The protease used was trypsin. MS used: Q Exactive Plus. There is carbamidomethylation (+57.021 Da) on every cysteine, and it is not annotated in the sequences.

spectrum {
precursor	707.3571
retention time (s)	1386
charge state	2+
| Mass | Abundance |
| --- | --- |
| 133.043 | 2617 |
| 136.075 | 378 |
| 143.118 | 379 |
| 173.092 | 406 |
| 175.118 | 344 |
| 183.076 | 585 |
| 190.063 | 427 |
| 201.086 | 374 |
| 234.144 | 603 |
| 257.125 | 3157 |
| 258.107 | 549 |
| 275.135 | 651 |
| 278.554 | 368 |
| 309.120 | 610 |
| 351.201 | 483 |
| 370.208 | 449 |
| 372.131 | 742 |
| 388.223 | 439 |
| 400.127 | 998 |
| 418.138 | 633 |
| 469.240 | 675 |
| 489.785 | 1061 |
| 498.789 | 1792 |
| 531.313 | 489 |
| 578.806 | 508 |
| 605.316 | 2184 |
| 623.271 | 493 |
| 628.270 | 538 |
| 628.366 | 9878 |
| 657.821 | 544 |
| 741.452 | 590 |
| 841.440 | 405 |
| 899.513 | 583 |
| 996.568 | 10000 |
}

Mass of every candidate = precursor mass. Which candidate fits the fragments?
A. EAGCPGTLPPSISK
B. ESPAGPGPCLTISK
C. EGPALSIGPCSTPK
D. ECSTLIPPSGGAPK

EAGCPGTLPPSISK, labeled A. Matched b and y ions stand at 11 for A, 1 for B, 0 for C and 0 for D.

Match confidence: confident, 99%
Identified fragments:
| m/z | ion |
|---|---|
| 234.144 | y2 |
| 531.313 | y5 |
| 628.366 | y6 |
| 741.452 | y7 |
| 899.513 | y9 |
| 996.568 | y10 |
| 498.789 | y10(2+) |
| 578.806 | y11(2+) |
| 201.086 | b2 |
| 258.107 | b3 |
| 418.138 | b4 |
| 489.785 | y10-18(2+) |
| 183.076 | b2-18 |
| 400.127 | b4-18 |
| 173.092 | a2 |
| 372.131 | internal-GCPG |
| 133.043 | imm C(cam) |